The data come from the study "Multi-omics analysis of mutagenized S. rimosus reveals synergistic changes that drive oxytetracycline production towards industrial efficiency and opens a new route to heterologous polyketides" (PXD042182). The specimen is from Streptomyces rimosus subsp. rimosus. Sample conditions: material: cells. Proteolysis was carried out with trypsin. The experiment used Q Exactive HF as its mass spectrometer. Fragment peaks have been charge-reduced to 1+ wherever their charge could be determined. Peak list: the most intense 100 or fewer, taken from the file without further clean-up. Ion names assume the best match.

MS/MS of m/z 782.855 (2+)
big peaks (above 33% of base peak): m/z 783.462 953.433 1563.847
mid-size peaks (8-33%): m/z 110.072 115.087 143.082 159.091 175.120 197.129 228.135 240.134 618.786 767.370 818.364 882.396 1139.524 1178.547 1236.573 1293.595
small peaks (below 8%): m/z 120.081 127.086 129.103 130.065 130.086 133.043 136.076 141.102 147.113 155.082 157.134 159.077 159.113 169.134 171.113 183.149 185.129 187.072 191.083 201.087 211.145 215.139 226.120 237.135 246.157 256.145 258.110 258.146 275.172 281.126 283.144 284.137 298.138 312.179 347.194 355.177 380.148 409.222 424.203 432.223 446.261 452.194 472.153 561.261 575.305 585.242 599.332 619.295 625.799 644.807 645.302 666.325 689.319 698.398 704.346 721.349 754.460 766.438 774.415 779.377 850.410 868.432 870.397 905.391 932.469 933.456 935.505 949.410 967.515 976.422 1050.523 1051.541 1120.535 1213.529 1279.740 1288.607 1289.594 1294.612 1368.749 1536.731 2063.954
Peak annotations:
  175.12 y1
  246.16 y2
  409.22 y3
  666.33 y5
  767.37 y6
  882.40 y7
  953.43 y8
  1139.52 y9
  1236.57 y10
  618.79 y10^2
  1293.60 y11
  143.08 b2
  561.26 y9-H2O^2
  115.09 a2
  258.11 internal AEG
  355.18 internal PWA
  136.08 Y immonium
  159.09 W immonium
Assignment: AAEGPWADTQEYAR (almost certain)
Modifications: none | Formula: C68H97N19O24 | Calculated monoisotopic mass: 1563.6954 Da | Matched intensity: 29% | Backbone bonds with an ion: 11 of 13 | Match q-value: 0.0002 | Protein: FAD-dependent urate hydroxylase HpyO/Asp monooxygenase CreE-like FAD/NAD(P)-binding domain-containing protein (SRIMR7_37740, A0ABY3ZC80) | Position in protein: 384-397 | Neutral mass: 1563.695 Da | Residues whose order the peaks leave open: Q10-E11